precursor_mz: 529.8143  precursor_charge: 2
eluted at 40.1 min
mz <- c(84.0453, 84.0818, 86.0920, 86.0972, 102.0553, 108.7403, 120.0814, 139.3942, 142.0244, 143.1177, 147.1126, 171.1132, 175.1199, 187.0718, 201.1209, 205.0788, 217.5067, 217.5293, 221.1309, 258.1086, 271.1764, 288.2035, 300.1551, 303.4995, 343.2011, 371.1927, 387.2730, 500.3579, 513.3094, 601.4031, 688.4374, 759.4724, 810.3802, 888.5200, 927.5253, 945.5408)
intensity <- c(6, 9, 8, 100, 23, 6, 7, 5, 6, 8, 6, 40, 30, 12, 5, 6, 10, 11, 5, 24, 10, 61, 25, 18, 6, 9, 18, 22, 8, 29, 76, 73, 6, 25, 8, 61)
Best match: AVEATSIVLR
How sure: tentative
Other candidates: AEVATSIVLR (speculative)
Neutral mass: 1057.614 Da
Peak assignments (best match):
immonium E-H2O: 84.0453
immonium L/I: 86.0972
immonium E: 102.0553
a2: 143.1177
b2: 171.1132
y1: 175.1199
y2-NH3: 271.1764
y2: 288.2035
b3: 300.1551
a4: 343.2011
b4: 371.1927
y3: 387.2730
y4: 500.3579
y6: 688.4374
y7: 759.4724
y8: 888.5200

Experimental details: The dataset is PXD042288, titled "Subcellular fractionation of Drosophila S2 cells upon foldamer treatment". The analysed material came from Drosophila melanogaster. Sample details: material: cultured cells; medium: Schneider's Drosophila medium; time: 48 h. Digested with trypsin. Peptides were fragmented with HCD and the spectra were recorded on Q Exactive HF.